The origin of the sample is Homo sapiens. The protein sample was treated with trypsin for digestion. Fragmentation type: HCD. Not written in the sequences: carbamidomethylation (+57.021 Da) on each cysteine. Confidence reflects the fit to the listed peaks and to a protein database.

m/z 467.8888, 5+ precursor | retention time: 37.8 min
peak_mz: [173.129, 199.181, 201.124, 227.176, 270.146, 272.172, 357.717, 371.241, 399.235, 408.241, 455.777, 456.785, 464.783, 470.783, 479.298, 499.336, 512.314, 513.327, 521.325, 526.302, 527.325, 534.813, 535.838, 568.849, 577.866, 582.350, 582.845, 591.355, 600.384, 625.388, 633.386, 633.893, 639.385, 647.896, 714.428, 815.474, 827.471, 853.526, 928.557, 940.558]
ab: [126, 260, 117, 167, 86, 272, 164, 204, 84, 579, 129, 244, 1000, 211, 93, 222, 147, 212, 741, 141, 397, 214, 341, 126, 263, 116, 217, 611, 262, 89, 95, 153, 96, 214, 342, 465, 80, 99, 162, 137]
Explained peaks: a2 (173.129), int. IL-CO (199.181), b2 (201.124), int. IL (227.176), b3-H2O (270.146), y2 (272.172), y6++ (357.717), y3 (371.241), y7-H2O++ (399.235), y7++ (408.241), y8-H2O++ (455.777), y8++ (464.783), b9++ (470.783), y4 (499.336), y9++ (521.325), b10++ (527.325), y10++ (577.866), b11-H2O++ (582.350), b11-NH3++ (582.845), b11++ (591.355), y5 (600.384), y11-NH3++ (633.386), b12-NH3++ (639.385), b12++ (647.896), y6 (714.428), y7 (815.474), y8 (928.557), b9 (940.558)
ID: ISSLKRSPALQILLTNTKVPR
How sure: confident
Mods: none
Molecular formula: C104H187N31O29
Error: -1.5 ppm
Share of listed intensity explained: 80%
Cleavages seen: 12 of 20
Species: Homo sapiens
Observed mass: 2334.408 Da
Residues the ladder does not order: I1-S2, S3-A9, P20-R21